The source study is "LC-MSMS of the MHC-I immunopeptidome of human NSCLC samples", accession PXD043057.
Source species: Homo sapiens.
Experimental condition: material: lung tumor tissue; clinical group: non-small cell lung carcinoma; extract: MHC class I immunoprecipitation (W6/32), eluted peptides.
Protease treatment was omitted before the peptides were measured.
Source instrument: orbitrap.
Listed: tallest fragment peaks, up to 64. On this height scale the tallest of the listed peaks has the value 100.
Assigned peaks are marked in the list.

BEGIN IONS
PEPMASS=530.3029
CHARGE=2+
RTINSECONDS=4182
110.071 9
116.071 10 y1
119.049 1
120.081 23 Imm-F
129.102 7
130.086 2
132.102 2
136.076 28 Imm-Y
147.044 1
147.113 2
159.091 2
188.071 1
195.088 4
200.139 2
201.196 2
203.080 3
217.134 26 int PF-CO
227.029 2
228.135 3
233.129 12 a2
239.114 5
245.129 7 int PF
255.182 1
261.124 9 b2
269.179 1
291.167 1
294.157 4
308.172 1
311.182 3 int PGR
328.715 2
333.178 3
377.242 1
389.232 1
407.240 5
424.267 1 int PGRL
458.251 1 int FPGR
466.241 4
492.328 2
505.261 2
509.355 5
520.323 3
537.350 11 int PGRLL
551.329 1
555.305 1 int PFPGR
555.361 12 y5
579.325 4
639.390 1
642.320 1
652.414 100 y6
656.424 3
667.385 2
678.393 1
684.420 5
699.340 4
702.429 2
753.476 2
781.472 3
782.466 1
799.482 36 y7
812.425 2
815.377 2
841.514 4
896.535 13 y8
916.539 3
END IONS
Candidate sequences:
1. YPFPGRLLP 0.99
PTMs: none; Elemental formula: C53H78N12O11; Theoretical neutral mass: 1058.5913 Da; Precursor error: -0.1 ppm; Backbone bonds with an ion: 5 of 8; Protein's organism: Homo sapiens; Measured neutral mass: 1058.591 Da; Order not fixed by the main ion series: G5-L8